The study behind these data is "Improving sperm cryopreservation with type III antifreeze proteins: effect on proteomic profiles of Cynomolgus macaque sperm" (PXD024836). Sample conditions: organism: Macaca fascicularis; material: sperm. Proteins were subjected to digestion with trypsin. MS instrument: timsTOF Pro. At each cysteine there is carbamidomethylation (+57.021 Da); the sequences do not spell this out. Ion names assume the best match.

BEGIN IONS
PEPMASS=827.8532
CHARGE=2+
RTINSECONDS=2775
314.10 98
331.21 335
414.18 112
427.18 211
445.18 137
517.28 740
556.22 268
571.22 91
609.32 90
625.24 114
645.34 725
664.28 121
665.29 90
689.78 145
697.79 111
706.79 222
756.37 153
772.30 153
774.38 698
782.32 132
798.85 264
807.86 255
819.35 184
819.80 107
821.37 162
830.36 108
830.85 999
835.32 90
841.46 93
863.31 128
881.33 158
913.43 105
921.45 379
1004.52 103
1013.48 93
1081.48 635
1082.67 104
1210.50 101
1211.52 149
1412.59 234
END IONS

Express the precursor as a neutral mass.
1653.692 Da; that is (m/z − 1.00728) times 2.

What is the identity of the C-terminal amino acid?
Arginine [R].

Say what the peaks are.
331.21 y3 +GVR, 517.28 y4 +W, 645.34 y5 +Q, 774.38 y6 +E, 921.45 y7 +F, 1081.48 y8 +C, 1412.59 y11 +SDE, 706.79 y11(2+), 881.33 b7, 756.37 y6-H2O, 697.79 y11-H2O(2+), 427.18 b4-H2O, 556.22 b5-H2O, 863.31 b7-H2O, 819.35 parent-NH3(2+)

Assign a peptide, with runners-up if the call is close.
ELSDECFEQWGVR, probability 99%

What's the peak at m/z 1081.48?
The peak at m/z 1081.48 is y8: the last 8 residues (CFEQWGVR), charge 1+.

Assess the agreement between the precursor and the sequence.
That is an error of -10.6 ppm, since the calculated m/z is 827.8619.